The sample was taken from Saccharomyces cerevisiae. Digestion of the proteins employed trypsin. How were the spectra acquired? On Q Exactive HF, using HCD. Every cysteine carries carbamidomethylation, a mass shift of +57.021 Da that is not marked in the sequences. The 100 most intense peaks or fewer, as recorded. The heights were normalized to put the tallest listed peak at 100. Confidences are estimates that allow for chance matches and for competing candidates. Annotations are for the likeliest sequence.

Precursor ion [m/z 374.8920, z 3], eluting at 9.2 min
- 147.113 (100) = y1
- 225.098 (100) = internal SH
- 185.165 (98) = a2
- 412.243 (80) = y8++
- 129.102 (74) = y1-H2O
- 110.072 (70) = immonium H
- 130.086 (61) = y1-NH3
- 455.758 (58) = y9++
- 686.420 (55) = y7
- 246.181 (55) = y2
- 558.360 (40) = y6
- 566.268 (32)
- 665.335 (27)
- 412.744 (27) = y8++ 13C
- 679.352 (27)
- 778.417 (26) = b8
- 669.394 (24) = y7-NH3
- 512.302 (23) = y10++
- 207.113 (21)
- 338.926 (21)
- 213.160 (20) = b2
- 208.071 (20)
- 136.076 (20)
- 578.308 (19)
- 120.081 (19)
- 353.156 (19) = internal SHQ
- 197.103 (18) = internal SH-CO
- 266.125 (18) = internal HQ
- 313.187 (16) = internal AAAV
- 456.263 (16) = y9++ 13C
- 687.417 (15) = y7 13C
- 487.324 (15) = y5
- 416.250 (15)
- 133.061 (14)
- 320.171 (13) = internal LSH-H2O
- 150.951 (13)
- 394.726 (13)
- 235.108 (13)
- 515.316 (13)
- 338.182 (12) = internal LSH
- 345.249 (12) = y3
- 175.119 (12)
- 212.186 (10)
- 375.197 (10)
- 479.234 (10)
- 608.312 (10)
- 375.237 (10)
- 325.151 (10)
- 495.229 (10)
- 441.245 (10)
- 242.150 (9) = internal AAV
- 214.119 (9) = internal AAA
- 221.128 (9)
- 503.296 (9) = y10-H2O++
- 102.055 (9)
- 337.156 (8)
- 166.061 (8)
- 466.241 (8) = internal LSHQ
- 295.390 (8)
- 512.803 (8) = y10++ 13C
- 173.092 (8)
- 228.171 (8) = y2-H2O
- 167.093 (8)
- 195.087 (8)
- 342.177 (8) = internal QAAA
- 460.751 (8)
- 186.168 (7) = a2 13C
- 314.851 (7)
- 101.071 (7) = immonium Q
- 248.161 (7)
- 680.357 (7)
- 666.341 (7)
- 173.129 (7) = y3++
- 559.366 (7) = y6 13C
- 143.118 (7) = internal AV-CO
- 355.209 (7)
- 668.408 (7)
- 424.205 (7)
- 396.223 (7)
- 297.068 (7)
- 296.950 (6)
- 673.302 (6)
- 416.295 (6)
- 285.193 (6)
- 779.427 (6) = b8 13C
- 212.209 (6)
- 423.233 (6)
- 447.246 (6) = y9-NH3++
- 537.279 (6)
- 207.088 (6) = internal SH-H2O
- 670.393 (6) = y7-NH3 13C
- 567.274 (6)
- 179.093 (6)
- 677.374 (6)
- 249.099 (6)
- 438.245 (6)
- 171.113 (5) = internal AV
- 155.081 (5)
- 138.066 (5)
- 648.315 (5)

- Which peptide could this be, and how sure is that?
  VLSHQAAAVVK
Est. probability: 99%

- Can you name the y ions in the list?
  y1, y2, y3, y5, y6, y7, y8, y9 and y10.

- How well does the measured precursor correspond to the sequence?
  Theoretical m/z 374.8925; mass error -1.4 ppm.

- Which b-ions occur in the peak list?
  b2 and b8.